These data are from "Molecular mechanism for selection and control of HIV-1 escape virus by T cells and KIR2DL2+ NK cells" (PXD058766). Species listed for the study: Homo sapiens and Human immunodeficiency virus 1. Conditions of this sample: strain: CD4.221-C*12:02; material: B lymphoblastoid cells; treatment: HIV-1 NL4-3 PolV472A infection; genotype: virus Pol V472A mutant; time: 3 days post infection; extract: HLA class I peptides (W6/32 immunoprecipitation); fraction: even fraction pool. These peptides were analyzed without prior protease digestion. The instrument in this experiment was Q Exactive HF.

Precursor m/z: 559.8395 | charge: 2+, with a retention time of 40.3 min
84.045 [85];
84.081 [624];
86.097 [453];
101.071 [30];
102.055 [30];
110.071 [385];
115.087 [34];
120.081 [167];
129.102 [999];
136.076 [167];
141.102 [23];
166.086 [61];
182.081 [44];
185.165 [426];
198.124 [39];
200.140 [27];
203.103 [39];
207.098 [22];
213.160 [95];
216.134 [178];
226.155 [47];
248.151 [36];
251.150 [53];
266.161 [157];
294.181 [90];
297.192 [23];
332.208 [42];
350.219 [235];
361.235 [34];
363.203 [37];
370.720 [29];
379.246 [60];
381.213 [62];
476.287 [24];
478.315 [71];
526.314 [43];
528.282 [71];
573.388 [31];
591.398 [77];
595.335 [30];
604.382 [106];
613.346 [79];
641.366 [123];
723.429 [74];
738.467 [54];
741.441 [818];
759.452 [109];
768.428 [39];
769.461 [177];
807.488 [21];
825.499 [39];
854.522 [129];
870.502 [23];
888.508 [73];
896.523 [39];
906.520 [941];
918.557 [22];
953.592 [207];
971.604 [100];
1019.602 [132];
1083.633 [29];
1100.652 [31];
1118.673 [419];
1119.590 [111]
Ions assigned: {"166.086": "y1", "294.181": "y2", "381.213": "y3", "528.282": "y4", "641.366": "y5", "769.461": "y6", "906.520": "y7", "1019.602": "y8", "213.160": "b2", "350.219": "b3", "478.315": "b4", "591.398": "b5", "738.467": "b6", "825.499": "b7", "953.592": "b8", "363.203": "y3-18", "888.508": "y7-18", "332.208": "b3-18", "573.388": "b5-18", "807.488": "b7-18", "185.165": "a2", "1118.673": "p", "198.124": "int(SK-18)", "216.134": "int(SK)", "251.150": "int(IH)", "266.161": "int(HK)", "379.246": "int(IHK)", "476.287": "int(KIFS)", "526.314": "int(HKIF)", "84.081": "immonium K-17", "86.097": "immonium L/I", "110.071": "immonium H", "120.081": "immonium F"}
Likeliest peptide: VIHKIFSKF
P(correct): 0.99
Also possible: none in contention
Modifications: none
Formula: C56H87N13O11
Mass error: -0.3 ppm
Intensity explained: 62%
Cleavages seen: 8 of 8
Measured neutral mass: 1117.664 Da